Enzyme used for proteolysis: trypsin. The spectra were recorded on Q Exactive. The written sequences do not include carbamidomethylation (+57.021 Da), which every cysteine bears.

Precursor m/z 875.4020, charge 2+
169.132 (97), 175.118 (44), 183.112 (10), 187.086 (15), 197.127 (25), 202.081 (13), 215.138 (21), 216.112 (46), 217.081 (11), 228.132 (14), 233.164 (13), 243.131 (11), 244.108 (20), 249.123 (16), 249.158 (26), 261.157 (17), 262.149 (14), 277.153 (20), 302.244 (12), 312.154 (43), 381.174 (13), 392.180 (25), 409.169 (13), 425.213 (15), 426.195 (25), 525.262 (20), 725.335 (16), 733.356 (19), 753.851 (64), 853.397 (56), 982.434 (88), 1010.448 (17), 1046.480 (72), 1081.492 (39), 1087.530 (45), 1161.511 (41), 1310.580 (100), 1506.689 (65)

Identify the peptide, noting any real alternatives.
#1 GWPVDNVEQNWYSR [almost certain]

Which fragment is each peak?
y1 +R at 175.118; y2 +S at 262.149; y3 +Y at 425.213; y5 +NW at 725.335; y6 +Q at 853.397; y7 +E at 982.434; y8 +V at 1081.492; y10 +DN at 1310.580; y12 +PV at 1506.689; y12++ at 753.851; b2 +GW at 244.108; a2 at 216.112; internal PV-CO at 169.132; internal PV at 197.127; internal PVD at 312.154; internal PVDN at 426.195; internal PVDNV at 525.262

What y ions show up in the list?
y1, y2, y3, y5, y6, y7, y8, y10 and y12.

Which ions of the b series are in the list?
b2.

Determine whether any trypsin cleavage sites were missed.
No, none.

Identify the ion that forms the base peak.
You are looking at y10 at m/z 1310.580, which corresponds to the last 10 residues (DNVEQNWYSR), charge 1+.